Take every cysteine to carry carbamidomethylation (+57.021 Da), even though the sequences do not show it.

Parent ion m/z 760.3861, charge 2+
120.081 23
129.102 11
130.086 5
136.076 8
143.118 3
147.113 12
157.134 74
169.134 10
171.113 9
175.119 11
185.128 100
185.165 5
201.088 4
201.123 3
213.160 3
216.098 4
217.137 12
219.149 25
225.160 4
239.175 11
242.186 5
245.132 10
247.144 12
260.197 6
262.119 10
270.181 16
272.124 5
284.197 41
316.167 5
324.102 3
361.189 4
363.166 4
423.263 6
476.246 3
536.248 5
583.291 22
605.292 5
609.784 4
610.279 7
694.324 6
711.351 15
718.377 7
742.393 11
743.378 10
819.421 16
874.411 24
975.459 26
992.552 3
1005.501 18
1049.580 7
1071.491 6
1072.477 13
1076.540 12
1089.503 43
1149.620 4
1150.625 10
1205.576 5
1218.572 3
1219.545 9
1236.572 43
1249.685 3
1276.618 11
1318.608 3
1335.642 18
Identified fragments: 147.113 = y1 +K, 260.197 = y2 +L, 423.263 = y3 +Y, 583.291 = y4 +C, 711.351 = y5 +Q, 874.411 = y6 +Y, 975.459 = y7 +T, 1089.503 = y8 +N, 1236.572 = y9 +F, 1335.642 = y10 +V, 185.128 = b2 +AI, 284.197 = b3 +V, 129.102 = y1-H2O, 130.086 = y1-NH3, 242.186 = y2-H2O, 694.324 = y5-NH3, 1071.491 = y8-H2O, 1072.477 = y8-NH3, 536.248 = y8-H2O^2, 1218.572 = y9-H2O, 1219.545 = y9-NH3, 609.784 = y9-H2O^2, 610.279 = y9-NH3^2, 1318.608 = y10-NH3, 157.134 = a2, 185.165 = internal IV-CO, 213.160 = internal IV, 216.098 = internal NT, 219.149 = internal VF-CO, 247.144 = internal VF, 262.119 = internal FN, 324.102 = internal CY, 361.189 = internal VFN, 363.166 = internal FNT, 120.081 = F immonium, 136.076 = Y immonium
Proposed peptide: AIVFNTYQCYLK
Certainty: very strong
Calculated monoisotopic mass: 1518.7541 Da | Backbone bonds with an ion: 10 of 11 | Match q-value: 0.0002 | Protein match: Proline dehydrogenase (PSYICH_LOCUS14308, A0A9P0D8L2) | Position in protein: 419-430 | Species: Psylliodes chrysocephalus | Measured neutral mass: 1518.758 Da | Residues the ladder does not order: A1-I2
Probably mixed in: LMAEAWTLEATER, 2+, precursor 760.87. Ions: 175.119 = y1, 245.132 = b2, 316.167 = b3, 476.246 = y4, 605.292 = y5, 718.377 = y6, 819.421 = y7, 1005.501 = y8, 1076.540 = y9, 1205.576 = y10, 1276.618 = y11

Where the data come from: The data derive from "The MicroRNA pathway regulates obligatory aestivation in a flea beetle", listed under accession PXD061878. The origin of the sample is Psylliodes chrysocephalus. Experimental condition: material: whole body, adult females (pool of 4). The proteins had been digested by trypsin. Instrument: Q Exactive; fragmentation: HCD.